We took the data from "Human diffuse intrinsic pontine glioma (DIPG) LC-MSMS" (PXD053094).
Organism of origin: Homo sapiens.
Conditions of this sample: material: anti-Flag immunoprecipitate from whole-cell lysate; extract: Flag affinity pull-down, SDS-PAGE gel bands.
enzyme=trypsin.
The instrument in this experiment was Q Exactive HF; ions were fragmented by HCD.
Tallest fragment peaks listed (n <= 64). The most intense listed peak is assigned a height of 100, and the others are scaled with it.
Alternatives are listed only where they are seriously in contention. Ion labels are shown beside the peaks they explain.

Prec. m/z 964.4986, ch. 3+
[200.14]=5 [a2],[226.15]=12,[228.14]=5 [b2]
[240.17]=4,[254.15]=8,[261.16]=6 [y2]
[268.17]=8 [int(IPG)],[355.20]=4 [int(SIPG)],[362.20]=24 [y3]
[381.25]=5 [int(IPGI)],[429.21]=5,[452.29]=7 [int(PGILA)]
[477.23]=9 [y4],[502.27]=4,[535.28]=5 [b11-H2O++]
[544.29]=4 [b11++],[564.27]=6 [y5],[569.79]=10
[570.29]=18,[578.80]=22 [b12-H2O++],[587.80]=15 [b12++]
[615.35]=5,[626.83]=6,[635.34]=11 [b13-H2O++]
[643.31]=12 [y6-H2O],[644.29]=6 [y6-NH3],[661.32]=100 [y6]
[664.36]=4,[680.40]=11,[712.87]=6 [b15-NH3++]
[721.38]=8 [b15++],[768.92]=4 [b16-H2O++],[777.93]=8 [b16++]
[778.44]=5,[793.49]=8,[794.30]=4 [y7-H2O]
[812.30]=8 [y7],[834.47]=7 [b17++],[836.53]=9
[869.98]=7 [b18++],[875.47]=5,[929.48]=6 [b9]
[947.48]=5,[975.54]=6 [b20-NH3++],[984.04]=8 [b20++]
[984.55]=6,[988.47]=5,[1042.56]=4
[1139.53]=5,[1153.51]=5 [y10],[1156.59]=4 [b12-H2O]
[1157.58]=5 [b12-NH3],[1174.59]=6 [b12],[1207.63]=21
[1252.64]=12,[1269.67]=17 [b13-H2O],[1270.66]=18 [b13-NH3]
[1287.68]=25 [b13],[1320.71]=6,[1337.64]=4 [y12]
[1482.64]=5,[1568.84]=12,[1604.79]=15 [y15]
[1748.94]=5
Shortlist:
  QVASHVGLHSASIPGILALDLC[Trioxidation]PSDTNK 90%
Precursor mass error: +8.5 ppm
Intensity explained: 68%
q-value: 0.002
Protein: Pre-mRNA-processing factor 19 (PRPF19, Q9UMS4)
Location: 209-236
Measured neutral mass: 2890.474 Da
Order taken from the database: Q1-V2, A3-H9, S10-A11, P14-G15, L19-D20, N27-K28